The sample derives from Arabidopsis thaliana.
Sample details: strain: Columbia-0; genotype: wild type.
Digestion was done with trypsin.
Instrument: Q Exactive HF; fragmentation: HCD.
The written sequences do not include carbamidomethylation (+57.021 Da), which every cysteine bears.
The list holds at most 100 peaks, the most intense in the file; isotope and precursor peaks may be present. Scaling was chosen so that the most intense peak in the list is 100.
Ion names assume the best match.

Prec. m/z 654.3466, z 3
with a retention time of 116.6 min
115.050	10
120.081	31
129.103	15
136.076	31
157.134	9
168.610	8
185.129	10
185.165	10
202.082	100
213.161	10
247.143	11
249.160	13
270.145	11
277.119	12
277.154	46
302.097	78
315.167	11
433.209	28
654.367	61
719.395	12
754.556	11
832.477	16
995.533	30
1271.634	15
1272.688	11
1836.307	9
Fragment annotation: 719.395 [y6], 832.477 [y7 +L], 995.533 [y8 +Y], 202.082 [b2 +SN], 315.167 [b3 +L], 129.103 [y1-H2O], 185.165 [int. LV-CO], 213.161 [int. LV], 247.143 [int. VF], 249.160 [int. LY-CO], 277.119 [int. FE], 277.154 [int. LY], 120.081 [immonium F], 136.076 [immonium Y]
Sequence: SNLYLVFEYLDTDLKK (confidence 0.90)
Mass error: -0.7 ppm
Matched intensity: 57%
Bonds covered: 5 of 15
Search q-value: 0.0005
Measured neutral mass: 1960.018 Da
Residues the ladder does not order: S1-N2, Y4-E8, D11-K16